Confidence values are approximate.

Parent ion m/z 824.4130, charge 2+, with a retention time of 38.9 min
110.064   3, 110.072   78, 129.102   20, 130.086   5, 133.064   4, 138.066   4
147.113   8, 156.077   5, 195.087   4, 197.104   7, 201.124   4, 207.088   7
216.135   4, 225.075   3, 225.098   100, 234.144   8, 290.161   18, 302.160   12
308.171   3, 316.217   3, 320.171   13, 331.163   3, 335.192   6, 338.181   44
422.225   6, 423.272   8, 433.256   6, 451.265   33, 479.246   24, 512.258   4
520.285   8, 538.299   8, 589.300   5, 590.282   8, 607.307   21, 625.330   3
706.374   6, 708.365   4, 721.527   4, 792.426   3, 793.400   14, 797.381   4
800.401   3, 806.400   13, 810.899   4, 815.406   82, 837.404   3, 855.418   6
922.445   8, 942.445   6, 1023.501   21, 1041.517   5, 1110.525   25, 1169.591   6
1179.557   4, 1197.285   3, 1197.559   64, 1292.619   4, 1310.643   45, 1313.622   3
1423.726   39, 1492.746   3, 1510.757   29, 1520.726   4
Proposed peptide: HSIISSTESVQGSTSK
Est. probability: 0.99
Alternative assignments: none found
Elemental formula: C67H114N20O28
Monoisotopic mass: 1646.8111 Da
Bonds covered: 15 of 15
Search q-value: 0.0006
Source protein: Heat shock protein 75 kDa, mitochondrial (TRAP1, Q12931)
Position in protein: 72-87
Species: Homo sapiens
Peptide ends: one end was not made by the enzyme
Order not fixed by the main ion series: none
Assignments:
147.11 → y1
234.14 → y2
335.19 → y3
422.23 → y4
479.25 → y5
607.31 → y6
706.37 → y7
793.40 → y8
922.45 → y9
1023.50 → y10
1110.53 → y11
1197.56 → y12
1310.64 → y13
1423.73 → y14
1510.76 → y15
225.10 → b2
338.18 → b3
451.27 → b4
538.30 → b5
625.33 → b6
855.42 → b8
942.45 → b9
1041.52 → b10
1313.62 → b13
129.10 → y1-H2O
130.09 → y1-NH3
216.14 → y2-H2O
589.30 → y6-H2O
590.28 → y6-NH3
1179.56 → y12-H2O
1292.62 → y13-H2O
1492.75 → y15-H2O
207.09 → b2-H2O
320.17 → b3-H2O
433.26 → b4-H2O
520.29 → b5-H2O
708.37 → b7-H2O
837.40 → b8-H2O
197.10 → a2
423.27 → a4
815.41 → precursor-H2O^2
201.12 → SI internal
110.07 → Imm-H

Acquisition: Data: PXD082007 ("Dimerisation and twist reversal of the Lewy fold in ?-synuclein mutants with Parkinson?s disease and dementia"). Organism: Homo sapiens. Experimental condition: material: brain; extract: sarkosyl-insoluble fraction; method: label-free LC-MS/MS, Q Exactive Plus. Digested with trypsin. The experiment used HCD for fragmentation.